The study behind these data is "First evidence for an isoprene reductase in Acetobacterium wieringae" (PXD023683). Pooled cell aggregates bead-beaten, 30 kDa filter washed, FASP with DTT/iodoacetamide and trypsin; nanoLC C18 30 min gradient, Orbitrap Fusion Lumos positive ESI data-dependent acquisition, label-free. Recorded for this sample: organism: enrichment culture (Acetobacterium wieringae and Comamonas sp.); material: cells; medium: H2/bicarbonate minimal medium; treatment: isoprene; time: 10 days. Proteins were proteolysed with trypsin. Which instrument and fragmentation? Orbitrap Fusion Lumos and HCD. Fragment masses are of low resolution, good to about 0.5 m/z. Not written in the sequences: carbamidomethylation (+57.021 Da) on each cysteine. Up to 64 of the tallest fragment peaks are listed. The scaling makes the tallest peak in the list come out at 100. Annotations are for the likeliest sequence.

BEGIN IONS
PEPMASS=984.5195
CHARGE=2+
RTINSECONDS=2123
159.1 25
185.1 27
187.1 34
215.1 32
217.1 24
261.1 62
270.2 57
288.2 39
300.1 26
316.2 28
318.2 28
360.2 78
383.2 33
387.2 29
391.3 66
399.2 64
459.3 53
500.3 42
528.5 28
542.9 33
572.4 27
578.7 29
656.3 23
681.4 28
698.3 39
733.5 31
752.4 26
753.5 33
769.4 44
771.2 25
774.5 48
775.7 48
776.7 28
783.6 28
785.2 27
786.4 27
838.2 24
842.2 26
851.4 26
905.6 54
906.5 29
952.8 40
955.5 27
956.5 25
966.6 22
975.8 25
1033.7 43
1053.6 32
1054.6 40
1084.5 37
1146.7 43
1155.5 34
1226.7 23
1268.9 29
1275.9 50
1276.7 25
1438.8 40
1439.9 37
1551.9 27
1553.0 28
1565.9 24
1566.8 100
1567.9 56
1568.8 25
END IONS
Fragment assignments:
391.3	y3+
399.2	b4-H2O+
1275.9	y12+
1438.8	y13+
1439.9	y13+ M+1
733.5	y7+
318.2	b3+
1553.0	y14+ M+1
1551.9	y14+
300.1	b3-H2O+
1276.7	y12+ M+1
217.1	b2+
838.2	b16++
Candidate peptides: {"SETVIYGDKEISLAAPFK": "99%"}
Modified residues: none; Molecular formula: C90H142N20O29; Calculated monoisotopic mass: 1967.0252 Da; Error: -0.4 ppm; Backbone bonds with an ion: 8 of 17; Precursor neutral mass: 1967.024 Da